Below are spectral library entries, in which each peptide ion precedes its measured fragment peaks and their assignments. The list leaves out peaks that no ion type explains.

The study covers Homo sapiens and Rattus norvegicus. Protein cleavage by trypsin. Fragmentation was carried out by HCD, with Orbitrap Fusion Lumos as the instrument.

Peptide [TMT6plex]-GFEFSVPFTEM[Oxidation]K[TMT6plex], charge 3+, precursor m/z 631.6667
120.081 ... 22 "imm. F"
230.172 ... 100 "whole tag"
259.198 ... 4 "a1+"
287.189 ... 5 "b1+"
376.278 ... 23 "y1+"
434.262 ... 4 "b2+"
459.316 ... 7 "y2-CH4SO+"
523.315 ... 4 "y2+"
563.306 ... 15 "b3+"
588.360 ... 5 "y3-CH4SO+"
689.407 ... 7 "y4-CH4SO+"
710.377 ... 9 "b4+"
769.410 ... 5 "a5+"
779.397 ... 10 "b5-H2O+"
797.406 ... 13 "b5+"
933.526 ... 4 "y6-CH4SO+"
Match probability: 99%

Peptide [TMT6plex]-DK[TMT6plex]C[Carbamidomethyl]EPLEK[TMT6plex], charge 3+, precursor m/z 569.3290
102.056 ... 7 "imm. E"
133.044 ... 19 "imm. C(cam)"
230.172 ... 100 "whole tag"
345.200 ... 17 "b1+"
358.232 ... 8 "y4++"
376.278 ... 74 "y1+"
431.750 ... 10 "b3++"
496.272 ... 28 "b4++"
505.322 ... 23 "y2+"
544.799 ... 12 "b5++"
618.407 ... 12 "y3+"
665.862 ... 9 "b7++"
681.402 ... 13 "y7++"
715.461 ... 44 "y4+"
963.543 ... 7 "a4+"
991.535 ... 8 "b4+"
Match probability: 99%

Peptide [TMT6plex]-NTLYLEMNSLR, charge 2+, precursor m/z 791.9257
112.088 ... 4 "imm. R-NH3"
136.077 ... 13 "imm. Y"
158.093 ... 12 "y1-NH3+"
173.130 ... 16 "internal SL-CO"
175.120 ... 46 "y1+"
201.125 ... 8 "internal SL"
215.140 ... 3 "internal TL"
230.172 ... 48 "whole tag"
249.162 ... 4 "internal LY-CO"
271.178 ... 7 "y2-NH3+"
277.156 ... 4 "internal LY"
288.204 ... 6 "y2+"
316.219 ... 7 "a1+"
344.215 ... 21 "b1+"
357.226 ... 4 "y3-H2O+"
358.211 ... 5 "y3-NH3+"
375.237 ... 100 "y3+"
417.269 ... 9 "a2+"
427.254 ... 4 "b2-H2O+"
445.264 ... 28 "b2+"
472.255 ... 5 "y4-NH3+"
530.353 ... 11 "a3+"
540.339 ... 3 "b3-H2O+"
558.348 ... 34 "b3+"
693.417 ... 9 "a4+"
721.414 ... 34 "b4+"
834.498 ... 15 "b5+"
862.450 ... 3 "y7+"
1025.514 ... 4 "y8+"
1138.598 ... 4 "y9+"
1208.626 ... 4 "b8+"
Match probability: 99%

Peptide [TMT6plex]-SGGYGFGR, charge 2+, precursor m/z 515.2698
112.088 ... 12 "imm. R-NH3"
120.082 ... 46 "imm. F"
136.077 ... 27 "imm. Y"
158.093 ... 26 "y1-NH3+"
175.120 ... 45 "y1+"
215.115 ... 21 "y2-NH3+"
230.172 ... 100 "whole tag"
232.142 ... 5 "y2+"
289.208 ... 7 "a1+"
317.204 ... 9 "b1+"
362.185 ... 8 "y3-NH3+"
419.206 ... 7 "y4-NH3+"
431.248 ... 25 "b3+"
436.233 ... 7 "y4+"
566.318 ... 20 "a4+"
594.313 ... 22 "b4+"
623.339 ... 7 "a5+"
651.335 ... 65 "b5+"
656.319 ... 5 "y6+"
713.341 ... 16 "y7+"
770.408 ... 22 "a6+"
798.404 ... 11 "b6+"
Match probability: 99%